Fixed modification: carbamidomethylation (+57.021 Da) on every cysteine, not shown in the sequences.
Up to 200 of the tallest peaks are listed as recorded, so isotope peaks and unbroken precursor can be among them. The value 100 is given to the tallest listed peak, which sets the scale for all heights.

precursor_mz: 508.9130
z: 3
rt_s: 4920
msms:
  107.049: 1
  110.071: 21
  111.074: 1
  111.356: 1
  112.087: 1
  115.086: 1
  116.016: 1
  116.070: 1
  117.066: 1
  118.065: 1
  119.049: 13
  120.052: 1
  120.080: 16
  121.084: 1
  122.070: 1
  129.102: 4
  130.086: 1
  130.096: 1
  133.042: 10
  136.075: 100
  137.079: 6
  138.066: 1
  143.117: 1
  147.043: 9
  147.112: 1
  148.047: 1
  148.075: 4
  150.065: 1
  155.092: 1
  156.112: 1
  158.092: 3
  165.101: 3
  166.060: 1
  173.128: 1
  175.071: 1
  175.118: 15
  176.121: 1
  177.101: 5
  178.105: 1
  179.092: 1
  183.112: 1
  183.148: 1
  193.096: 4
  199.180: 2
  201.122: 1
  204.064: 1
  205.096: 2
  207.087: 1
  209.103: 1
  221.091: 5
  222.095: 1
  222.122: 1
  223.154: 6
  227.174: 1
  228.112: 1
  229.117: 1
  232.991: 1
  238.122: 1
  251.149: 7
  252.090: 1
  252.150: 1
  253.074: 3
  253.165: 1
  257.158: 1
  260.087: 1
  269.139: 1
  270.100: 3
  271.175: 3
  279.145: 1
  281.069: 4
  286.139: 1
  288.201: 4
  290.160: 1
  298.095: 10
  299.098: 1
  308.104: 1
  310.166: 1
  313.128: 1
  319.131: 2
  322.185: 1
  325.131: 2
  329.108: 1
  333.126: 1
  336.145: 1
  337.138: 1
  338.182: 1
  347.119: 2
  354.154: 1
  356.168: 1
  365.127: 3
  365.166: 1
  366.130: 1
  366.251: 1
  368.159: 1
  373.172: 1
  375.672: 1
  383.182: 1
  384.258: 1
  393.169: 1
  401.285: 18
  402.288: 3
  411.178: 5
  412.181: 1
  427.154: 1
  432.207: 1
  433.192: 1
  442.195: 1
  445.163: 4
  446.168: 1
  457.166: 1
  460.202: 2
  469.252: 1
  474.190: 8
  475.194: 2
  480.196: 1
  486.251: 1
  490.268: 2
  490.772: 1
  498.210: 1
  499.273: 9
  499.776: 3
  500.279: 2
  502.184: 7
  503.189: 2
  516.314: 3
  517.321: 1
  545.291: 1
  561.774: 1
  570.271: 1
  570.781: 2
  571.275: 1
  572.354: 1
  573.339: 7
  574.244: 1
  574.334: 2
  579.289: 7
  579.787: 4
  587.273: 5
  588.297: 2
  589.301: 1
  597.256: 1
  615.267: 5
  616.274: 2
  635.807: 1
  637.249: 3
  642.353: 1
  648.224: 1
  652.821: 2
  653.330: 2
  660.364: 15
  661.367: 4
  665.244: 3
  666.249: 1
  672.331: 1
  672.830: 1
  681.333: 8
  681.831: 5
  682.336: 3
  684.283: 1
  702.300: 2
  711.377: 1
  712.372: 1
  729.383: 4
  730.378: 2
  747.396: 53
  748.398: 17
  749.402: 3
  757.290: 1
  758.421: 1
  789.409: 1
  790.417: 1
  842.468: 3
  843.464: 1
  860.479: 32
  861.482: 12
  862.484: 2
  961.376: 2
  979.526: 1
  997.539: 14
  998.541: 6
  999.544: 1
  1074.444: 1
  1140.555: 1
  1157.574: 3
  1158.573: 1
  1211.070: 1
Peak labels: 175.118 is y1 +R, 288.201 is y2 +L, 401.285 is y3 +L, 516.314 is y4 +D, 660.364 is y6 +SG, 747.396 is y7 +S, 860.479 is y8 +L, 997.539 is y9 +H, 499.273 is y9^2+, 1157.574 is y10 +C, 579.289 is y10^2+, 652.821 is y11^2+ +F, 681.333 is y12^2+ +G, 221.091 is b2 +YG, 368.159 is b3 +F, 665.244 is b5 +CH, 333.126 is b5^2+, 158.092 is y1-NH3, 271.175 is y2-NH3, 384.258 is y3-NH3, 642.353 is y6-H2O, 729.383 is y7-H2O, 842.468 is y8-H2O, 979.526 is y9-H2O, 490.268 is y9-H2O^2+, 672.331 is y12-H2O^2+, 193.096 is a2, 637.249 is a5, 173.128 is int. LS-CO, 175.071 is int. SS, 177.101 is int. GF-CO, 183.112 is int. LS-H2O, 199.180 is int. LL-CO, 201.122 is int. LS, 205.096 is int. GF, 223.154 is int. HL-CO, 227.174 is int. LL, 229.117 is int. DL, 251.149 is int. HL, 260.087 is int. SGD, 270.100 is int. CH-CO, 286.139 is int. GDL, 298.095 is int. CH, 308.104 is int. FC, 338.182 is int. HLS, 347.119 is int. SSGD, 365.127 is int. GFC, 373.172 is int. SGDL, 411.178 is int. CHL, 445.163 is int. FCH, 498.210 is int. CHLS, 502.184 is int. GFCH, 110.071 is imm. H, 112.087 is imm. R-NH3, 120.080 is imm. F, 133.042 is imm. C(cam), 136.075 is imm. Y, 111.074 is imm. H M+1, 121.084 is imm. F M+1, 137.079 is imm. Y M+1, 176.121 is y1 M+1, 178.105 is int. GF-CO M+1, 222.095 is b2 M+1, 252.150 is int. HL M+1, 299.098 is int. CH M+1, 366.130 is int. GFC M+1, 402.288 is y3 M+1, 412.181 is int. CHL M+1, 446.168 is int. FCH M+1, 490.772 is y9-H2O^2+ M+1, 499.776 is y9^2+ M+1, 500.279 is y9^2+ M+2, 503.189 is int. GFCH M+1, 517.321 is y4 M+1, 579.787 is y10^2+ M+1, 661.367 is y6 M+1, 666.249 is b5 M+1, 672.830 is y12-H2O^2+ M+1, 681.831 is y12^2+ M+1, 682.336 is y12^2+ M+2, 748.398 is y7 M+1, 749.402 is y7 M+2, 843.464 is y8-H2O M+1, 861.482 is y8 M+1, 862.484 is y8 M+2, 998.541 is y9 M+1, 999.544 is y9 M+2, 1158.573 is y10 M+1
Candidate: YGFCHLSSGDLLR (very high, 99%)
Modifications: only the fixed ones
Precursor mass error: -1.3 ppm
Intensity explained: 80%
Cleavages seen: 11 of 12
Protein match: adenylate kinase (MEDL_5141, A0A8S3Q6C8)
Protein's organism: Mytilus edulis
Order not fixed by the main ion series: S8-G9

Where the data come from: Sample species: Mytilus edulis. Protease: trypsin. The measurements were made on Q Exactive.